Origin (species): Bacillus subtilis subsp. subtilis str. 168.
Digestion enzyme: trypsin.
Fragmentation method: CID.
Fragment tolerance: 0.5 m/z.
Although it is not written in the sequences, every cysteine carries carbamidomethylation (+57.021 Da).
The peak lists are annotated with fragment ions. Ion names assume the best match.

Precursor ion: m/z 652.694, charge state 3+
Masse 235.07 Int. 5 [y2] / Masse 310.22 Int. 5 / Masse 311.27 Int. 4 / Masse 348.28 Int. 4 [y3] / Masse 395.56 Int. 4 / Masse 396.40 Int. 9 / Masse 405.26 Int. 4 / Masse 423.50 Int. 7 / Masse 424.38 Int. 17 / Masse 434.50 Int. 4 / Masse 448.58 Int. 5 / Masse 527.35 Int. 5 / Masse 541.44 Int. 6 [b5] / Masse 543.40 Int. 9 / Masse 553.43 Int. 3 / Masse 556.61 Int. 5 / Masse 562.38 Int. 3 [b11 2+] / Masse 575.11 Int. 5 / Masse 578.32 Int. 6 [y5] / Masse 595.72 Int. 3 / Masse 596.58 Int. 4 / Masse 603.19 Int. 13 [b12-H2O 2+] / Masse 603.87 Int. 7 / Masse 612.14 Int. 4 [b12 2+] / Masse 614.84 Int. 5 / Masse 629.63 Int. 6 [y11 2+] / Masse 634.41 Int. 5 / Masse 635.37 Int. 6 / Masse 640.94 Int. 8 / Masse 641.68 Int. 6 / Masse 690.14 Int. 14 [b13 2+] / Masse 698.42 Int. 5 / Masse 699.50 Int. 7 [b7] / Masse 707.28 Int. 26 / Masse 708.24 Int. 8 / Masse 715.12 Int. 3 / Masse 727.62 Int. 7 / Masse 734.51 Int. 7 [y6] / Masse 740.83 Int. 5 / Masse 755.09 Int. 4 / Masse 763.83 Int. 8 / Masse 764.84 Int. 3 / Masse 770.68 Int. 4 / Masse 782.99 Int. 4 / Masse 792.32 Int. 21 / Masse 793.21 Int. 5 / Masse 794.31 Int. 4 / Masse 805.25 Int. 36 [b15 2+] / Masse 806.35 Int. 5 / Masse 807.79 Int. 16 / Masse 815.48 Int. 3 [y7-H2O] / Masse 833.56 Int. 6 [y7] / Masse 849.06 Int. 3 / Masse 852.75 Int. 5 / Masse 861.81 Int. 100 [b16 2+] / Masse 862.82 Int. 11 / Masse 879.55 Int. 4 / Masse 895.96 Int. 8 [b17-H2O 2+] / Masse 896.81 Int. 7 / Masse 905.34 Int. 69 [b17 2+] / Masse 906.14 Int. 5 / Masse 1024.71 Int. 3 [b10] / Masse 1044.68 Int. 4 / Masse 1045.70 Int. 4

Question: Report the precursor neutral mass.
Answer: Take the m/z, subtract 1.00728, multiply what remains by 3, and you get 1955.060 Da.

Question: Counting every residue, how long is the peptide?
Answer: It contains 18 residues.

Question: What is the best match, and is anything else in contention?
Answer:
#1 GKELLSAPLDVVRTELSE	99%

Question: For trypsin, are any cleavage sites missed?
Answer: Missed cleavage count: 2; located after K2 and R13.